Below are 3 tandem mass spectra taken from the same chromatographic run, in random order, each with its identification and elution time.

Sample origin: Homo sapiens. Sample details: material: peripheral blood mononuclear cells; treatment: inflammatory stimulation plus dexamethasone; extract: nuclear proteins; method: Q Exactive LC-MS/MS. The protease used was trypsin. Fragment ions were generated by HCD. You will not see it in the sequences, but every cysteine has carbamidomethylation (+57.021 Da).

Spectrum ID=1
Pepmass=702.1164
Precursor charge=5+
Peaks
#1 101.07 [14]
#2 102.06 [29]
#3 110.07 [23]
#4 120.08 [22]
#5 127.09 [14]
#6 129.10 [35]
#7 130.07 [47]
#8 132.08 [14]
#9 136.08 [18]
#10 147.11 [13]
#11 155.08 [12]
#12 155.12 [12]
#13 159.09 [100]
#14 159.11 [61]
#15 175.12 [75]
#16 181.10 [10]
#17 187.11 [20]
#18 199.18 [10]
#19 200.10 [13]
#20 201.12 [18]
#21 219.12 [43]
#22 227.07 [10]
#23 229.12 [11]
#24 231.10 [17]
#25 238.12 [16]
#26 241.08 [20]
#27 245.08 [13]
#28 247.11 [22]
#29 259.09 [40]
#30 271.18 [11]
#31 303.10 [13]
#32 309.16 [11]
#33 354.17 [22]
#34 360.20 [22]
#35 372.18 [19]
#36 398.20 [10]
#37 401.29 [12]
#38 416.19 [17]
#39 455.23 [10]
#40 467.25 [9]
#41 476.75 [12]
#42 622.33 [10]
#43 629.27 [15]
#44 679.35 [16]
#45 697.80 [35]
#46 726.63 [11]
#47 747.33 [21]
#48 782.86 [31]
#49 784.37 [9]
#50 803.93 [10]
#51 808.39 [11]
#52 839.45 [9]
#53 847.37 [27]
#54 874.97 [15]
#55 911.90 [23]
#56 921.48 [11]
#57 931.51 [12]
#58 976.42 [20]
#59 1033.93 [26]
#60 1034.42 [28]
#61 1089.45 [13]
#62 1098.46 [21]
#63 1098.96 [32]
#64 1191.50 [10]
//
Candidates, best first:
1. EELLGPTAQWSVEDEEEAVHEQCQHERDR (0.99)
Identified fragments: 175.12: y1, 238.12: y5+++, 629.27: y9++, 697.80: y10++, 747.33: y11++, 782.86: y12++, 847.37: y13++, 911.90: y14++, 976.42: y15++, 1033.93: y16++, 1098.46: y17++, 1191.50: y19++, 259.09: b2, 372.18: b3, 1089.45: y17-H2O++, 241.08: b2-H2O, 354.17: b3-H2O, 467.25: b4-H2O, 102.06: a1, 231.10: a2, 127.09: internal GP-CO, 155.08: internal GP, 159.11: internal SV-CO, 187.11: internal SV, 200.10: internal AQ, 201.12: internal VE-CO, 227.07: internal ED-H2O, 229.12: internal VE, 245.08: internal ED, 398.20: internal PTAQ, 101.07: imm. Q, 110.07: imm. H, 159.09: imm. W, 1098.96: y17++ 13C
tR = 108.7 min

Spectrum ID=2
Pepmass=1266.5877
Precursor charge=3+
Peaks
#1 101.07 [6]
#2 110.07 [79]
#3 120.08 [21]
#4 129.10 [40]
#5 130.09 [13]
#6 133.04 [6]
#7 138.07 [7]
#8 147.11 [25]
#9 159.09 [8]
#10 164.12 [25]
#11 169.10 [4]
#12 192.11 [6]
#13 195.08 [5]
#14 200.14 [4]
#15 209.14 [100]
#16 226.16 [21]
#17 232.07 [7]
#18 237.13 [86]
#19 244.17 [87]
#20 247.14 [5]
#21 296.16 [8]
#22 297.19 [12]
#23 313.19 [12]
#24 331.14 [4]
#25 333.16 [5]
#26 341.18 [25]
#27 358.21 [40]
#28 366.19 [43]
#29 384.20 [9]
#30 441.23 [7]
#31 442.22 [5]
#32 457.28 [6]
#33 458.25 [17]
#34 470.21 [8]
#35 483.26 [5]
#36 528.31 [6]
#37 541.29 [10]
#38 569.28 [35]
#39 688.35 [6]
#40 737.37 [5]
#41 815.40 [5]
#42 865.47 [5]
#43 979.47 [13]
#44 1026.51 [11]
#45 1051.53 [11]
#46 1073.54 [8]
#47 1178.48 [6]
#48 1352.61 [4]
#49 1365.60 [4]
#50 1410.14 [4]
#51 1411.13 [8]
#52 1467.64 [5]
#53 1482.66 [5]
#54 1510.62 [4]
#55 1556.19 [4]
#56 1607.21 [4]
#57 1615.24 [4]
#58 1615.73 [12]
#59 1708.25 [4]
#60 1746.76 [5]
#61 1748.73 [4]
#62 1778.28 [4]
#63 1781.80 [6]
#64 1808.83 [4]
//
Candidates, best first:
1. HVFGQPAKADQCYEDVRVSQTTWDSGFCAVNPK (0.99)
Identified fragments: 147.11: y1, 244.17: y2, 358.21: y3, 457.28: y4, 528.31: y5, 688.35: y6, 979.47: y9, 1482.66: y13, 1026.51: y18++, 1615.24: y28++, 237.13: b2, 384.20: b3, 441.23: b4, 569.28: b5, 737.37: b7, 865.47: b8, 1051.53: b10, 1746.76: b15, 1410.14: b24++, 129.10: y1-H2O, 130.09: y1-NH3, 226.16: y2-H2O, 341.18: y3-NH3, 1365.60: y23-NH3++, 366.19: b3-H2O, 209.14: a2, 541.29: a5, 169.10: internal PA, 200.14: internal AK, 232.07: internal CA, 247.14: internal VF, 297.19: internal PAK, 331.14: internal CAV, 333.16: internal FGQ, 483.26: internal PAKAD, 101.07: imm. Q, 110.07: imm. H, 120.08: imm. F, 133.04: imm. C(cam), 159.09: imm. W, 1615.73: y28++ 13C
tR = 113.1 min

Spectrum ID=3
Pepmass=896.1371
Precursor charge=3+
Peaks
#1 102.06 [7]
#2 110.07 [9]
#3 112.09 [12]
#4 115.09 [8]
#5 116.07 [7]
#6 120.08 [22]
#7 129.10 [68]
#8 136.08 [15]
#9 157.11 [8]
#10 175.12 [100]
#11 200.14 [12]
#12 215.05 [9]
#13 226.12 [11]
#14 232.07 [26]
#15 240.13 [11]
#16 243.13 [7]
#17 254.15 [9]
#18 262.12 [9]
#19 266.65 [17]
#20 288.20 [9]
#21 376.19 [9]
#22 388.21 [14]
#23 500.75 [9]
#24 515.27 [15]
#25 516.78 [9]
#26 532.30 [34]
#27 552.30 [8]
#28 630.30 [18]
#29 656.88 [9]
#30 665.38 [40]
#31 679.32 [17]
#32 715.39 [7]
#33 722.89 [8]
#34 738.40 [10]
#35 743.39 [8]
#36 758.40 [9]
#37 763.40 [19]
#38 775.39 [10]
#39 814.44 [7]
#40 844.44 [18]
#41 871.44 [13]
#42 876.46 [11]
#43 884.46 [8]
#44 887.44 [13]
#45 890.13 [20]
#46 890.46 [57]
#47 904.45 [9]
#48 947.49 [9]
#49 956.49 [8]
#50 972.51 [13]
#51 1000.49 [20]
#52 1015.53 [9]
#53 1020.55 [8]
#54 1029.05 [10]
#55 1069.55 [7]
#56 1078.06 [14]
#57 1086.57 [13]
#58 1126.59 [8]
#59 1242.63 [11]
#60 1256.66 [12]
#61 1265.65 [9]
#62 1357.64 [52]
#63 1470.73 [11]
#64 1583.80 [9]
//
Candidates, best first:
1. ACLERIQELEDLLAKEKDNSRR (0.99)
Identified fragments: 175.12: y1, 532.30: y4, 266.65: y4++, 388.21: y6++, 904.45: y7, 516.78: y8++, 552.30: y9++, 665.38: y11++, 722.89: y12++, 972.51: y16++, 1029.05: y17++, 232.07: b2, 630.30: b5, 743.39: b6, 871.44: b7, 1000.49: b8, 500.75: b8++, 1242.63: b10, 1357.64: b11, 679.32: b11++, 1470.73: b12, 1583.80: b13, 956.49: b16++, 1020.55: b17++, 1078.06: b18++, 1256.66: b21++, 157.11: y1-H2O, 515.27: y4-NH3, 758.40: y6-NH3, 887.44: y7-NH3, 1015.53: y8-NH3, 1086.57: y9-NH3, 656.88: y11-NH3++, 947.49: b16-H2O++, 1069.55: b18-NH3++, 715.39: a6, 890.13: p-H2O+++, 890.46: p-NH3+++, 200.14: internal AK, 243.13: internal LE, 102.06: imm. E, 112.09: imm. R-NH3
tR = 118.2 min